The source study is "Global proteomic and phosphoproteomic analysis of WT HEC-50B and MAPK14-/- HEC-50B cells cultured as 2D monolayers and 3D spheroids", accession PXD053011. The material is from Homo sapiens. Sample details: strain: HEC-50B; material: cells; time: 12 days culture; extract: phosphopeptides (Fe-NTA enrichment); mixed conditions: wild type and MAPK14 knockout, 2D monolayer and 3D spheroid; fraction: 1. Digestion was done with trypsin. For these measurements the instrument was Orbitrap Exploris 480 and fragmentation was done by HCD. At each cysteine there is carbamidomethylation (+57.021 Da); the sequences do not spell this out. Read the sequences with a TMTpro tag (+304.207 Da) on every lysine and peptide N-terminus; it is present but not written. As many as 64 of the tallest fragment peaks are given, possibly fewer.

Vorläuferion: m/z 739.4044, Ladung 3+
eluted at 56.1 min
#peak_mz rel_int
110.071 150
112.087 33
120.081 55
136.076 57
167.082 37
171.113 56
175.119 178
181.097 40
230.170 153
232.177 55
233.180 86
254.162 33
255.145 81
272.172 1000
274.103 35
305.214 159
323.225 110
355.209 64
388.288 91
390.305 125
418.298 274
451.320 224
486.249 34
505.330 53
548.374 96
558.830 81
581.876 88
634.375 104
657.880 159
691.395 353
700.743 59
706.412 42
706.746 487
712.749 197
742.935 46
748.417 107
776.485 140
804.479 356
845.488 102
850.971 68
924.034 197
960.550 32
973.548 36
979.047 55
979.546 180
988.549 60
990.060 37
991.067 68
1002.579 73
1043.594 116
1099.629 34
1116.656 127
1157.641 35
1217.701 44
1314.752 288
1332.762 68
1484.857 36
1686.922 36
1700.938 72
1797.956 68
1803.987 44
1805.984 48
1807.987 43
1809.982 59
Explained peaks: y1 +R = 175.119, y2 +P = 272.172, b1 +I = 418.298, b2 +S = 505.330, b3 +E = 634.375, b4 +G = 691.395, b5 +L = 804.479, b7 +PT = 1002.579, b8 +P = 1099.629, y2-H2O = 254.162, y2-NH3 = 255.145, y3-H3PO4 = 355.209, y4-H3PO4 = 486.249, y7-H3PO4 = 1116.656, y7-H3PO4++ = 558.830, y8-H3PO4 = 1217.701, y9-H3PO4 = 1314.752, y9-H3PO4++ = 657.880, y11-H3PO4 = 1484.857, y11-H3PO4++ = 742.935, y13-H3PO4 = 1700.938, y13-H3PO4++ = 850.971, b12-H3PO4++ = 924.034, a1 = 390.305, a5 = 776.485, parent-H3PO4+++ = 706.746, internal GL = 171.113, internal SEG = 274.103, internal PTPTKM = 960.550, imm R-NH3 = 112.087, intact tag = 305.214
Likeliest peptide: ISEGLPTPTKMT(+79.97)PR
Confidence: 99%
Mods: phosphorylation on T12 | Monoisotopic mass: 2215.1933 Da | Mass error: -0.9 ppm | Matched intensity: 64% | Backbone bonds with an ion: 9 of 13 | Protein: Retinoblastoma-associated protein (RB1, P06400) | Organism: Homo sapiens | Precursor neutral mass: 2215.191 Da